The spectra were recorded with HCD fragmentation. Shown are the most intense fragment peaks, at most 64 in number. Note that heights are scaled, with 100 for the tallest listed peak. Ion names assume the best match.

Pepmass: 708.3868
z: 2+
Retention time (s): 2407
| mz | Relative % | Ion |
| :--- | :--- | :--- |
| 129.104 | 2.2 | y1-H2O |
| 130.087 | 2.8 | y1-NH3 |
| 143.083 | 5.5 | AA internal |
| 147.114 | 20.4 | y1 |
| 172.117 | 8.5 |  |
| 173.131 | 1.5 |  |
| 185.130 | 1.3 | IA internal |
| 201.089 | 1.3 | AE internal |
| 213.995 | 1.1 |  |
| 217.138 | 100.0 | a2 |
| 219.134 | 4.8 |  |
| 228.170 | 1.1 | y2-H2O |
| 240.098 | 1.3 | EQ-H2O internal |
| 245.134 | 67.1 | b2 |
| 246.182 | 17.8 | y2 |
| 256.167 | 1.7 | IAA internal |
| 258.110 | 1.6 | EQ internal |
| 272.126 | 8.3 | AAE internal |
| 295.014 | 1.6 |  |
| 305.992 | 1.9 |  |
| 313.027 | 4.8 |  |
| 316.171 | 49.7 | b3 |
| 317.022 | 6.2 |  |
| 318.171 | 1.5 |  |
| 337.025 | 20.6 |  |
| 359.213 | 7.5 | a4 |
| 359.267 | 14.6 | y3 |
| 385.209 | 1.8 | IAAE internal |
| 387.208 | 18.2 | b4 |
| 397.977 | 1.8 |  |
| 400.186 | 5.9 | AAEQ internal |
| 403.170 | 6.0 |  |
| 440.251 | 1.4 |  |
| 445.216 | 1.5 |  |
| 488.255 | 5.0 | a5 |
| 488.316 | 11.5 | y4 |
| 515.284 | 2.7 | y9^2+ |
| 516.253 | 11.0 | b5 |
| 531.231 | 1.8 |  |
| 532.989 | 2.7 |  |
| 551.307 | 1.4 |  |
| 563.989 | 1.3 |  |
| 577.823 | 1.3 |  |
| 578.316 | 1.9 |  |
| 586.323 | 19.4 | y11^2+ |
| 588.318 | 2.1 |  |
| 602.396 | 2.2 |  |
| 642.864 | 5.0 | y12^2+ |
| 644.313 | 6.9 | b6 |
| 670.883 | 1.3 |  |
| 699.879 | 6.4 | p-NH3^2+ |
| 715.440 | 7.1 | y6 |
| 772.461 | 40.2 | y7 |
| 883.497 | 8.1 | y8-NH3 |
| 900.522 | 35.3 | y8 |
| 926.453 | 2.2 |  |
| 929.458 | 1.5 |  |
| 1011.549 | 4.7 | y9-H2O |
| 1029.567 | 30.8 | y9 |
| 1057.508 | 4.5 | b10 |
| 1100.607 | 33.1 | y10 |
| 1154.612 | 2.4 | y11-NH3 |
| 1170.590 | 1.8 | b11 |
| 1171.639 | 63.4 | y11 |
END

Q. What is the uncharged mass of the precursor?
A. 1414.759 Da = 2 × (m/z − 1.00728).

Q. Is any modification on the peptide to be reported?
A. No reportable modification.

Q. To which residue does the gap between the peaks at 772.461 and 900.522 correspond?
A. Between the peaks lies a gap of 128.061, matching glutamine (Q), for which the residue mass is 128.059.

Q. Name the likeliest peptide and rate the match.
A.
* MIAAEQGNLEIVK [very strong, 99%]

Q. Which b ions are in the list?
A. b2, b3, b4, b5, b6, b10 and b11.